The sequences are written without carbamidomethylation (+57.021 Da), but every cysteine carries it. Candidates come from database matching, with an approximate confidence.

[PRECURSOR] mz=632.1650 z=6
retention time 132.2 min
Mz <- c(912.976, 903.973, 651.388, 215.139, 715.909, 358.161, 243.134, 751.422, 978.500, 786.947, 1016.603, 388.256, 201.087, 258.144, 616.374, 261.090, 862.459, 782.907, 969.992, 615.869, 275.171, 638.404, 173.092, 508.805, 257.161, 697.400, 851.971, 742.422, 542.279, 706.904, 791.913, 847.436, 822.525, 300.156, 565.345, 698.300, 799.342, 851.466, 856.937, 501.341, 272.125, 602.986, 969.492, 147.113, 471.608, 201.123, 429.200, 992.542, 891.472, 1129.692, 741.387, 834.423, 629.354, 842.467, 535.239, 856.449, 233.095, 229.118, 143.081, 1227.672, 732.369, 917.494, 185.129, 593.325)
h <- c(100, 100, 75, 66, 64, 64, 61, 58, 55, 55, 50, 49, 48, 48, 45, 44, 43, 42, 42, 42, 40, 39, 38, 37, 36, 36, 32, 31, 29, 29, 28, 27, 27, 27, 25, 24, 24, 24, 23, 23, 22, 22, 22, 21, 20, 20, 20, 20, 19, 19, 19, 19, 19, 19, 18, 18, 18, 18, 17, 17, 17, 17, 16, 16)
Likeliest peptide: IEDLALSIHPHPTLGETMMEAAEATLGHAIHIIQK [confident, 99%]
Elemental formula: C167H271N45O51S2
Calculated mass: 3786.9437 Da
Error: +0.7 ppm
Bond coverage: 21 of 34
Protein match: Dihydrolipoyl dehydrogenase (B9G79_14605, A0A1Z3NB53)
Position in protein: 435-469
Protein's organism: Bdellovibrio bacteriovorus
Ion assignments:
143.081,internal AA
147.113,y1
173.092,internal AT
185.129,internal LA
201.087,internal EA
201.123,internal LS
215.139,a2
229.118,internal DL
233.095,internal TM
243.134,b2
257.161,y2-H2O
258.144,y2-NH3
261.090,internal ME
272.125,internal EAA
275.171,y2
300.156,internal DLA
358.161,b3
388.256,y3
429.200,internal EDLA
501.341,y4
508.805,y9(2+)
542.279,b5
565.345,y10(2+)
615.869,y11(2+)
616.374,y11(2+) isotope
638.404,y5
651.388,y12(2+)
706.904,y13-H2O(2+)
715.909,y13(2+)
742.422,y14-H2O(2+)
751.422,y14(2+)
786.947,y15(2+)
822.525,y7
842.467,y16-H2O(2+)
851.466,y16(2+)
851.971,y16(2+) isotope
862.459,b16(2+)
903.973,b17-H2O(2+)
912.976,b17(2+)
969.492,b18-H2O(2+)
969.992,b18-H2O(2+) isotope
978.500,b18(2+)
992.542,b9
1016.603,y9
1129.692,y10

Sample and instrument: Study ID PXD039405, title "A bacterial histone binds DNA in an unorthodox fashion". Sample details: organism: Bdellovibrio bacteriovorus; material: cells; extract: whole cell extract; method: Q Exactive, HCD, 120 min gradient. The protease here was trypsin. Frag. method: HCD.